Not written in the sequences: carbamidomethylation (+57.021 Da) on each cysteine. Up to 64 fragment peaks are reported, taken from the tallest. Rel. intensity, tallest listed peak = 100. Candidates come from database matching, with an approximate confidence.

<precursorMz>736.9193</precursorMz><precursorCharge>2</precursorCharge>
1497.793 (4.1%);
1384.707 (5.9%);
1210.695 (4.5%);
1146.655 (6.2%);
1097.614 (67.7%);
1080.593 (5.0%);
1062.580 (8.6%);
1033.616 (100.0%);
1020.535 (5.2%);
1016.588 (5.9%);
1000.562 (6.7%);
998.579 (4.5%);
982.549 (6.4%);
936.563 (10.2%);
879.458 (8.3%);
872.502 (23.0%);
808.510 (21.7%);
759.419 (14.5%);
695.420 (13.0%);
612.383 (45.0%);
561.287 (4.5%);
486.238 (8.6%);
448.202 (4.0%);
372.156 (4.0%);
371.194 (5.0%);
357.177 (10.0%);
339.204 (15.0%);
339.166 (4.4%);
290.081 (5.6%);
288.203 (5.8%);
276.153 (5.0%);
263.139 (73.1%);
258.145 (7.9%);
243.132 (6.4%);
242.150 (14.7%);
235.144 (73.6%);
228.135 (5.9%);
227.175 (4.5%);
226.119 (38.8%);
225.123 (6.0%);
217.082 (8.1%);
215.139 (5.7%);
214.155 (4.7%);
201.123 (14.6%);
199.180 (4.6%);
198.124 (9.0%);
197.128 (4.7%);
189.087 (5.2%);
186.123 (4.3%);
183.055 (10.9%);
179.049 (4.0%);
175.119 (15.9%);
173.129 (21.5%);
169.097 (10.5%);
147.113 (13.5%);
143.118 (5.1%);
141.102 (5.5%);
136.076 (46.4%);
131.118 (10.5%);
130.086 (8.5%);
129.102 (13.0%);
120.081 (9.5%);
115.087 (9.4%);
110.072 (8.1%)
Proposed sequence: VYLPQLM(ox)PQVLR
Probability: 99%
Mods: oxidation on M7 | Molecular formula: C68H113N17O17S | Precursor error: +1.3 ppm | Explained intensity: 65% | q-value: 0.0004 | Order taken from the database: V1-Y2, P8-V10
Assigned peaks: [(136.076, "Y immonium"), (175.119, "y1"), (198.124, "int PQ-CO"), (214.155, "int QL-CO"), (226.119, "int PQ"), (228.135, "int QV"), (235.144, "a2"), (242.150, "int QL"), (263.139, "b2"), (288.203, "y2"), (339.204, "int LPQ"), (486.238, "int PQLM(ox)"), (612.383, "y5"), (695.420, "y6-CH4SO"), (759.419, "y6"), (872.502, "y7"), (936.563, "y8-CH4SO"), (1000.562, "y8"), (1033.616, "y9-CH4SO"), (1080.593, "y9-NH3"), (1097.614, "y9"), (1210.695, "y10")]

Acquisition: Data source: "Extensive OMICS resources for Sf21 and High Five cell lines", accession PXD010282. Species listed for the study: Spodoptera frugiperda and Trichoplusia ni. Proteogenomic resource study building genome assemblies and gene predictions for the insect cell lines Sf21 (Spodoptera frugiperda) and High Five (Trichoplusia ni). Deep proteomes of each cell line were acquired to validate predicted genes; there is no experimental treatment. The sample: strain: Sf21; material: cells; extract: tryptic peptides, high pH reversed-phase prefractionated; method: MaxQuant Andromeda peak list, HCD FTMS. Digestion of the proteins employed trypsin. Where isotope peaks gave a fragment's charge, it was converted to its singly charged m/z.